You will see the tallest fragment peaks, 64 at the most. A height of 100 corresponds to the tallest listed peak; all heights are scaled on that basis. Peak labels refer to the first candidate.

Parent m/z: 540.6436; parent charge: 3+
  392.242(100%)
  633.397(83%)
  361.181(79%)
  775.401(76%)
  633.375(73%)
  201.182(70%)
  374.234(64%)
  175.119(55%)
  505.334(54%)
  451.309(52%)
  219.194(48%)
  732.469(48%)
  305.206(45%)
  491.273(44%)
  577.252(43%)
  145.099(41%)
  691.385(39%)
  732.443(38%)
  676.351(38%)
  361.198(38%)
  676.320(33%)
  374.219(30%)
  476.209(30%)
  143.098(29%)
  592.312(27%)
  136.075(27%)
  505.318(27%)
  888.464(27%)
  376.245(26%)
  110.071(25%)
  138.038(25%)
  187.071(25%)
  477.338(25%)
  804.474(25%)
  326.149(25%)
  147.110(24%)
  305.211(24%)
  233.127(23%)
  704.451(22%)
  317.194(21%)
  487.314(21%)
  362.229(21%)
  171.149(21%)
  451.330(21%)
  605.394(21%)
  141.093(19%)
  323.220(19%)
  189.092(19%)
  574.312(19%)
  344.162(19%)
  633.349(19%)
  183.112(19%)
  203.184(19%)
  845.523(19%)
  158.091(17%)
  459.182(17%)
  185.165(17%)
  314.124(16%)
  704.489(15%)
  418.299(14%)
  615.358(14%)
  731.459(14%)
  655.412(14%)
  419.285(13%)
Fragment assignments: 175.119 -> y1 +R, 361.181 -> y3 +GE, 476.209 -> y4 +D, 577.252 -> y5 +T, 676.320 -> y6 +V, 775.401 -> y7 +V, 888.464 -> y8 +I, 392.242 -> b1 +[iTRAQ8plex]-S, 505.334 -> b2 +I, 633.397 -> b3 +Q, 732.443 -> b4 +V, 845.523 -> b5 +I, 158.091 -> y1-NH3, 344.162 -> y3-NH3, 459.182 -> y4-NH3, 487.314 -> b2-H2O, 477.338 -> a2, 605.394 -> a3, 305.211 -> tag ion
Call: [iTRAQ8plex]-SIQVIVVTDGER (0.99)
PTMs: an iTRAQ 8-plex tag on the N-terminus | Formula: C63[13C]7H122N19[15N]O23 | Share of listed intensity explained: 38% | Bond coverage: 10 of 11 | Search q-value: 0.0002 | Residues the ladder does not order: G10-E11

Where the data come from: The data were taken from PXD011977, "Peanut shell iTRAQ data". Organism: Arachis hypogaea. Experimental condition: run type: fraction series; material: shell; extract: high-pH reversed-phase peptide fraction; itraq channels: mixed treatment conditions. The peptides result from digestion with trypsin. The mass spectrometer used for acquisition was TripleTOF 5600.